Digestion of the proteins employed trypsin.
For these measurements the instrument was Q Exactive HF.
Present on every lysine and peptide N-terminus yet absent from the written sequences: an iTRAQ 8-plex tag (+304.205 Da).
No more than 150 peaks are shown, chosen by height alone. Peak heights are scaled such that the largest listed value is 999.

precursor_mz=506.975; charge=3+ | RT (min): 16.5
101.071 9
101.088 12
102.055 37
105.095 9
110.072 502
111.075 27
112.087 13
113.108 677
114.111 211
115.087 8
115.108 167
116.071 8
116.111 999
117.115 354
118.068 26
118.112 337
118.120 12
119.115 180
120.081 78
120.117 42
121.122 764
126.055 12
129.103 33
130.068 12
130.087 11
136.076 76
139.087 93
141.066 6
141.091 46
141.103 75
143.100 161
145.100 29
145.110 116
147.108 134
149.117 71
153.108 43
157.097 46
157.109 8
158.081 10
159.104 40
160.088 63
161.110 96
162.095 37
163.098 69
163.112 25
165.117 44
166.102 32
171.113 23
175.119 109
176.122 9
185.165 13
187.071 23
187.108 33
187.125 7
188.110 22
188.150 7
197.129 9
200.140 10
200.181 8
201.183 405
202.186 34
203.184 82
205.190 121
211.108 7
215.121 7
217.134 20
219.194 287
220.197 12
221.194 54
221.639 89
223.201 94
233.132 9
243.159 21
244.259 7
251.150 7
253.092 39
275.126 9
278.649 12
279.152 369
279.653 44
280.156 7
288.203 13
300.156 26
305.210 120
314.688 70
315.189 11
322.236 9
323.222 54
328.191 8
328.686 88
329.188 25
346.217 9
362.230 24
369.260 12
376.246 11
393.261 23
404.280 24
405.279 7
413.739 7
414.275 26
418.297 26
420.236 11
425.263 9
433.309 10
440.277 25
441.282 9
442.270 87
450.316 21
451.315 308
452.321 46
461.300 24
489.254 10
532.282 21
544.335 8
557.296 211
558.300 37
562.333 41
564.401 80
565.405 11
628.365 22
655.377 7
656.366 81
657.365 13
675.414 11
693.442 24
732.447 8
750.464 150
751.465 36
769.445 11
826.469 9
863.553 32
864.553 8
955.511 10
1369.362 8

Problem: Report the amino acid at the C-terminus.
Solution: Lysine, K.

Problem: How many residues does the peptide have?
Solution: Length: 8 residues.

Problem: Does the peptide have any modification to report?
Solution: Modifications to report: none.

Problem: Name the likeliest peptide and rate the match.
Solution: HDVIGEIK
Confidence: secure, 99%
Not ruled out: nothing close

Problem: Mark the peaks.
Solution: 102.055 (Imm-E); 110.072 (Imm-H); 111.075 (Imm-H+i); 113.108 (tag reporter); 114.111 (tag reporter); 115.108 (tag reporter); 116.111 (tag reporter); 117.115 (tag reporter); 118.112 (tag reporter); 118.120 (tag reporter); 119.115 (tag reporter); 120.117 (tag reporter); 121.122 (tag reporter); 221.639 (b1^2); 279.152 (b2^2); 279.653 (b2^2+i); 280.156 (b2^2+2i); 300.156 (int. IGE); 305.210 (whole tag); 328.686 (b3^2); 329.188 (b3^2+i); 413.739 (b5^2); 414.275 (a1); 433.309 (y1-18); 442.270 (b1); 451.315 (y1); 452.321 (y1+i); 557.296 (b2); 558.300 (b2+i); 564.401 (y2); 565.405 (y2+i); 628.365 (a3); 656.366 (b3); 657.365 (b3+i); 693.442 (y3); 732.447 (y4-18); 750.464 (y4); 751.465 (y4+i); 769.445 (b4); 826.469 (b5); 863.553 (y5); 864.553 (y5+i); 955.511 (b6)

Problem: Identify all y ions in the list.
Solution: y1, y2, y3, y4 and y5.

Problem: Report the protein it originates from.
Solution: Synaptotagmin IIa (A0A3Q1GQI1), residues 246 to 253; it is shared, with other genes numbering 2.